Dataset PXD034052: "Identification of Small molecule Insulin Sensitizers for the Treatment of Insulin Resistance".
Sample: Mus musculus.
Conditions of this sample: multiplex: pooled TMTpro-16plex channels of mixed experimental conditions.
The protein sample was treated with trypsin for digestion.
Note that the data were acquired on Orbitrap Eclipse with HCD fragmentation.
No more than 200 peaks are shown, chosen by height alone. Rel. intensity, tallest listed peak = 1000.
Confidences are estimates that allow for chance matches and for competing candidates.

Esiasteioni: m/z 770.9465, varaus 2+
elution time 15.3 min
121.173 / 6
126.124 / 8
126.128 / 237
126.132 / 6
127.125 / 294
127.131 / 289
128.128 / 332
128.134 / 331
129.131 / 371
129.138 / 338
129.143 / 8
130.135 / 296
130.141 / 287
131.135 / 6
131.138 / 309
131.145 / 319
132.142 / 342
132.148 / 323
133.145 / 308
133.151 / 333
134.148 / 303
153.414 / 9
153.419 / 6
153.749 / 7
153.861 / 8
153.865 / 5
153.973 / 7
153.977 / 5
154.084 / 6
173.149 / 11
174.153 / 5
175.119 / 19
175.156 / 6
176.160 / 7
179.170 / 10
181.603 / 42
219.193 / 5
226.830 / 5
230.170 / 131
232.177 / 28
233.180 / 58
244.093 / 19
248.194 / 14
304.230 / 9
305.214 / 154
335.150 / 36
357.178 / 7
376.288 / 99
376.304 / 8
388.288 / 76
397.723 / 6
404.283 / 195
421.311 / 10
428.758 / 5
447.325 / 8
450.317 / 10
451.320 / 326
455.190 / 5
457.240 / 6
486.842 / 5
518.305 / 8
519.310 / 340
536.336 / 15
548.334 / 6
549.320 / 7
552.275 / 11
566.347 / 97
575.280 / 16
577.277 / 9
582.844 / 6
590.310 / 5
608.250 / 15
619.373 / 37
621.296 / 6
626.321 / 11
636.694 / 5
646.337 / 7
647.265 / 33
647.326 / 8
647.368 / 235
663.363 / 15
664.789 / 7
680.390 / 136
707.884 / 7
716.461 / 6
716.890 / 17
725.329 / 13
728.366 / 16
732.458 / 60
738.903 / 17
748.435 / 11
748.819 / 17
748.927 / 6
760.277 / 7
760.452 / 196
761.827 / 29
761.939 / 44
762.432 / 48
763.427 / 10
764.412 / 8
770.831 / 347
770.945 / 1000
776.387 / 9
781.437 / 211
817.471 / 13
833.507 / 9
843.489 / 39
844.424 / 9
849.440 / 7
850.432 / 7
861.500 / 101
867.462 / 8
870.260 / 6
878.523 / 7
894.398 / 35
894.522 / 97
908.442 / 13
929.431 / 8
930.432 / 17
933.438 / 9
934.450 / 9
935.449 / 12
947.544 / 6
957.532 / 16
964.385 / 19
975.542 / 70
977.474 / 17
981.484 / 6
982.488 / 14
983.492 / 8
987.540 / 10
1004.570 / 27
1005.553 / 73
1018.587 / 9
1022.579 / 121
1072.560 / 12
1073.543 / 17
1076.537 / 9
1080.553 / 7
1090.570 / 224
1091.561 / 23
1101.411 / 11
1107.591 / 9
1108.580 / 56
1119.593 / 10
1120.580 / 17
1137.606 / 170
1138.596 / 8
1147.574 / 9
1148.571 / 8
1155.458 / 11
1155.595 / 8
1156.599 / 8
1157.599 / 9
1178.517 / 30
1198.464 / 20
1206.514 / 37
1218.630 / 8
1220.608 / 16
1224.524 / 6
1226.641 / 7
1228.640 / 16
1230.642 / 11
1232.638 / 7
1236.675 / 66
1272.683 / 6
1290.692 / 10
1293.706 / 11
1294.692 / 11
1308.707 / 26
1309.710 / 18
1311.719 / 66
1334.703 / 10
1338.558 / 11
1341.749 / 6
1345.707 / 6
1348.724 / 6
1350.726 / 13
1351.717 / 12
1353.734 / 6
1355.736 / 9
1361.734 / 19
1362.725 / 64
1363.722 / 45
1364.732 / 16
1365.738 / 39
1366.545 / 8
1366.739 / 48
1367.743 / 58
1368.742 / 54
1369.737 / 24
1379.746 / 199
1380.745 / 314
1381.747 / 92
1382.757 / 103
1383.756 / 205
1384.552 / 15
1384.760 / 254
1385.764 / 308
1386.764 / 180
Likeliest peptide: (tmtpro)-VDQLTNDK(tmtpro) (confidence 99%)
Modified residues: a TMTpro tag on the N-terminus and a TMTpro tag on K8
Calculated mass: 1539.8754 Da
Bonds covered: 7 of 7
Measured neutral mass: 1539.878 Da
Specificity: one end was not made by the enzyme
Residues whose order the peaks leave open: none
Labelled peaks: 770.945: precursor^2+, 129.131: tag reporter, 132.142: tag reporter, 519.310: b2, 129.138: tag reporter, 133.151: tag reporter, 128.128: tag reporter, 128.134: tag reporter, 451.320: y1, 132.148: tag reporter, 131.145: tag reporter, 131.138: tag reporter, 133.145: tag reporter, 134.148: tag reporter, 130.135: tag reporter, 127.125: tag reporter, 127.131: tag reporter, 130.141: tag reporter, 126.128: tag reporter, 647.368: b3, 1090.570: b7, 781.437: y4, 760.452: b4, 404.283: b1, 1137.606: y7, 305.214: whole tag, 680.390: y3, 1022.579: y6, 861.500: b5, 376.288: a1, 566.347: y2, 894.522: y5, 1005.553: y6-NH3, 975.542: b6, 732.458: a4, 762.432: precursor-NH3^2+, 761.939: precursor-H2O^2+, 843.489: b5-H2O, 619.373: a3, 1004.570: y6-H2O, 244.093: internal DQ, 1120.580: y7-NH3, 1073.543: b7-NH3, 957.532: b6-H2O, 663.363: y3-NH3, 1072.560: b7-H2O, 1119.593: y7-H2O, 763.427: y4-H2O, 833.507: a5, 764.412: y4-NH3, 129.143: tag reporter, 126.124: tag reporter, 357.178: internal DQL, 549.320: y2-NH3, 947.544: a6, 126.132: tag reporter, 548.334: y2-H2O, 457.240: internal QLTN, 131.135: tag reporter